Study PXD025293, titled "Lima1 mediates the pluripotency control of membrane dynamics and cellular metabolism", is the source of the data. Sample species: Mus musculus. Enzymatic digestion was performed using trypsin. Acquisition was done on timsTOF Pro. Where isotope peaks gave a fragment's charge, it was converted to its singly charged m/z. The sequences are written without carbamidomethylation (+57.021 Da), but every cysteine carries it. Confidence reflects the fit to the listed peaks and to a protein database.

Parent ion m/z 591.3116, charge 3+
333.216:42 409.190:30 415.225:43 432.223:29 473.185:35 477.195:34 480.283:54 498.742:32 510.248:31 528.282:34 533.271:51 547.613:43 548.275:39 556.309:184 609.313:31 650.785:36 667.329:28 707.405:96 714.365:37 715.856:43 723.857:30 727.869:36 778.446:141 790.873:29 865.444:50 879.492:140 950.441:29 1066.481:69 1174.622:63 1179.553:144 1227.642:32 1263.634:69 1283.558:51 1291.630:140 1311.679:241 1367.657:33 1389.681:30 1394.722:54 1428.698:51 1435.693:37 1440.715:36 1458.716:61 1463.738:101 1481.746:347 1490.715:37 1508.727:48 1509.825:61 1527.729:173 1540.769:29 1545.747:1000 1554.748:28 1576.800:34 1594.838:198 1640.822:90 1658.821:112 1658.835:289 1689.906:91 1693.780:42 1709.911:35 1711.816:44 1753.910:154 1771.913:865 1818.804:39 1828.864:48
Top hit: LLSM(+15.99)HTGHTANIFSVK
Reliability: 0.99
Could also be: none found
Molecular formula: C78H126N22O23S; Monoisotopic mass: 1770.9087 Da; Precursor error: +2.4 ppm; Share of listed intensity explained: 65%; Cleavages seen: 11 of 15; Protein: WD and tetratricopeptide repeats protein 1 (Wdtc1, Q80ZK9); Neutral mass: 1770.913 Da; Order not shown by the fragments: T6-H8, S14-K16
Fragment matches: [(333.216, "y3"), (473.185, "internal-SM(+15.99)HT"), (480.283, "y4"), (528.282, "y10-H2O(2+)"), (707.405, "y6"), (778.446, "y7"), (879.492, "y8"), (1174.622, "y11"), (1179.553, "b11"), (1311.679, "y12"), (1394.722, "y13-CH4SO"), (1440.715, "y13-H2O"), (1458.716, "y13"), (1481.746, "y14-CH4SO"), (1508.727, "b14-H2O"), (1527.729, "y14-H2O"), (1545.747, "y14"), (1594.838, "y15-CH4SO"), (1640.822, "y15-H2O"), (1658.835, "y15"), (1771.913, "precursor")]